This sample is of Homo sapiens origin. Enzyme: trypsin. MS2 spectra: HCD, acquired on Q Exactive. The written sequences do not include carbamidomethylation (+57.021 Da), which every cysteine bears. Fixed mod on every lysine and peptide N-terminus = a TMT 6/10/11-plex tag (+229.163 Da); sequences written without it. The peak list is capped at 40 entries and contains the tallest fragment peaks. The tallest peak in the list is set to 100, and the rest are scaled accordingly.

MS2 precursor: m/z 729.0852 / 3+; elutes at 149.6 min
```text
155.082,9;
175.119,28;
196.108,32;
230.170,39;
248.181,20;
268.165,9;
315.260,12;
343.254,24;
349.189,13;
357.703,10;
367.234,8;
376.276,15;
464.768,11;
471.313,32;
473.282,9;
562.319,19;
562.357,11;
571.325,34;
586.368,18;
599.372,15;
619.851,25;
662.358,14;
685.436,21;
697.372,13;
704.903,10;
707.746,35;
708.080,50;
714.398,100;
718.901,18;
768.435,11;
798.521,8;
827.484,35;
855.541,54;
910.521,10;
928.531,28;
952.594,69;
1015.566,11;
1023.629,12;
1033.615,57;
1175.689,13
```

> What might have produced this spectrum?
  LQQDLTSM[+15.9949]APGLVIQAVR	highly likely, 90%

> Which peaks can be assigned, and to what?
y_1 175.119
y_4 473.282
y_5 586.368
y_6 685.436
y_7 798.521
y_8 855.541
y_9 952.594
y_10 1023.629
b_1 343.254
b_2 471.313
b_3 599.372
b_4 714.398
b_5 827.484
b_6 928.531
b_7 1015.566
b_4-NH3 697.372
b_6-H2O 910.521
a_1 315.260
precursor-CH4SO(3+) 707.746
PG internal 155.082
PGL internal 268.165
PGLV internal 367.234
tag ion 230.170
precursor-CH4SO(3+) M+1 708.080

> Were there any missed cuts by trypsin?
Missed cleavages: none.